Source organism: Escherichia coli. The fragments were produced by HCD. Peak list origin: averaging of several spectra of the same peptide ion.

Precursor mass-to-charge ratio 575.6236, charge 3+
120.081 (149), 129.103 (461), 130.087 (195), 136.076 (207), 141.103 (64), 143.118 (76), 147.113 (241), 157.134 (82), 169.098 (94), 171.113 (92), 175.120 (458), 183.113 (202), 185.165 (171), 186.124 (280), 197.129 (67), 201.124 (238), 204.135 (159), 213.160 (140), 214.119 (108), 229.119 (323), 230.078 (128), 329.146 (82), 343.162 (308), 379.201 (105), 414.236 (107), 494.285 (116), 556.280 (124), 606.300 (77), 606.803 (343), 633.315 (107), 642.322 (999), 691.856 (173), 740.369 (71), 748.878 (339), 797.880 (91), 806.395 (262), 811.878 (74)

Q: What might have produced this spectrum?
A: LDNVATSNSSIEYRR
Reliability: 0.99

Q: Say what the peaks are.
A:
ion	m/z
imm. Y	136.076
int VA-CO	143.118
int VA	171.113
y1	175.120
int NV-CO	186.124
a2	201.124
int NV	214.119
b2	229.119
int DN	230.078
int DNV	329.146
b3	343.162
y3	494.285
y9++	556.280
y4-NH3	606.300
y10++	606.803
y11-H2O++	633.315
y11++	642.322
y12++	691.856
y13-NH3++	740.369
y13++	748.878
y14-NH3++	797.880
y14++	806.395

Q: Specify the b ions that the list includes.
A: b2 and b3.